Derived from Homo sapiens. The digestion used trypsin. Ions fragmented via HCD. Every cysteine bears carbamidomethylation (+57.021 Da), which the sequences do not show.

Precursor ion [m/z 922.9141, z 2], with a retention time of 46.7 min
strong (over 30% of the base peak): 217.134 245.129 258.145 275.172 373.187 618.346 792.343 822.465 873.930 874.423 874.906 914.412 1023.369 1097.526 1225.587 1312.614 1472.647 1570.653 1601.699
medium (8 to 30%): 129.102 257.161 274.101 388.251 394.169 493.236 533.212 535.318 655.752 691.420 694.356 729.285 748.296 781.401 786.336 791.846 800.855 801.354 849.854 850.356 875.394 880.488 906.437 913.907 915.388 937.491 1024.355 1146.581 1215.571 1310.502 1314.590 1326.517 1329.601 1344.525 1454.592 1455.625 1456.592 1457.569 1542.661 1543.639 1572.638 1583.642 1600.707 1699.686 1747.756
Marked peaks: y2 at 275.172; y3 at 388.251; y4 at 535.318; y5 at 691.420; y6 at 822.465; y7 at 937.491; y8 at 1097.526; y9 at 1225.587; y10 at 1312.614; y11 at 1472.647; y12 at 1600.707; y12²⁺ at 800.855; y13 at 1747.756; b2 at 245.129; b3 at 373.187; b4 at 533.212; b6 at 748.296; b8 at 1023.369; b10 at 1310.502; b10²⁺ at 655.752; b11 at 1457.569; b11²⁺ at 729.285; b12 at 1570.653; b13²⁺ at 849.854; y1-H2O at 129.102; y2-H2O at 257.161; y2-NH3 at 258.145; y11-NH3 at 1455.625; y12-H2O²⁺ at 791.846; y12-NH3²⁺ at 792.343; a2 at 217.134; a12 at 1542.661; prec-H2O²⁺ at 913.907; prec-NH3²⁺ at 914.412; y12²⁺+i at 801.354; b13²⁺+i at 850.356; y12+i at 1601.699
Best candidate: PFQCSQCDMRFIQK - 0.99
Modifications: only the fixed ones; Formula: C78H121N23O23S3; Theoretical neutral mass: 1843.8168 Da; Mass error: -1.7 ppm; Intensity explained: 67%; Cleavages seen: 13 of 13; Organism: Homo sapiens; Stretches of unproven order: none